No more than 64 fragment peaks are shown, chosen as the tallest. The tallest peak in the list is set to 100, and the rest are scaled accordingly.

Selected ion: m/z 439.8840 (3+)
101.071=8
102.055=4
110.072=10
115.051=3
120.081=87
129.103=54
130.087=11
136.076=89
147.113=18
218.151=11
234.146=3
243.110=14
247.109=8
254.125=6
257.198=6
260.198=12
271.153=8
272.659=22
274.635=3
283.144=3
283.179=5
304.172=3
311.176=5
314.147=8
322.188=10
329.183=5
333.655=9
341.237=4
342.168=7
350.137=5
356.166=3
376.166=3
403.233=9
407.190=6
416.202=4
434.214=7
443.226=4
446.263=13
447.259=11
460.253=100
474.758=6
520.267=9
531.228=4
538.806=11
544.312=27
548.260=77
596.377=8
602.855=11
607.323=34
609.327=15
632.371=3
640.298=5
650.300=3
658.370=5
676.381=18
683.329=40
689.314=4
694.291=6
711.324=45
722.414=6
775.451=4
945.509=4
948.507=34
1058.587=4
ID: NRYNYFGGQAK [99%]
PTMs: none
Chemical formula: C59H84N18O17
Precursor error: +3.0 ppm
Intensity explained: 68%
Bond coverage: 8 of 10
From protein: Rubrerythrin (rbr, P24931)
Protein positions: 25-35
Organism: Nitratidesulfovibrio vulgaris
Observed mass: 1316.630 Da
Stretches of unproven order: N1-R2, G8-Q9
Assigned peaks: Imm-Q (101.071), int GG (115.051), Imm-F (120.081), y1-H2O (129.103), y1-NH3 (130.087), Imm-Y (136.076), y1 (147.113), y2 (218.151), int GGQ (243.110), b2-NH3 (254.125), b2 (271.153), b4^2 (274.635), int GGQA (314.147), y3-NH3 (329.183), b5^2 (356.166), y4 (403.233), b3-H2O (416.202), b3 (434.214), y5-NH3 (443.226), y5 (460.253), a4 (520.267), b4-NH3 (531.228), b4 (548.260), y6 (607.323), a5 (683.329), b5-NH3 (694.291), b5 (711.324)
Probably mixed in: IKKPELYGEIK, 3+, precursor 439.93. Ions: y2 (260.198), y4 (446.263), b5 (596.377), y5 (609.327), y6 (722.414), y8 (948.507), b9 (1058.587)

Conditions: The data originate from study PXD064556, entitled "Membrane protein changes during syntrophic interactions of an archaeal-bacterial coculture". Organisms in this study: Nitratidesulfovibrio vulgaris str. Hildenborough and Methanococcus maripaludis S2. Stationary-phase cells pelleted, washed, sonicated in Tris; 100 µg protein reduced, alkylated and trypsin-digested by protein aggregation capture; peptides analysed by EASY nanoLC1000 with Orbitrap Exploris 480 MS/MS, label-free. Sample details: material: whole cells; medium: CCMA medium, anaerobic, 37 °C; time: stationary phase. enzyme=trypsin. The mass spectrometer used was Orbitrap Exploris 480, with HCD as the fragmentation method.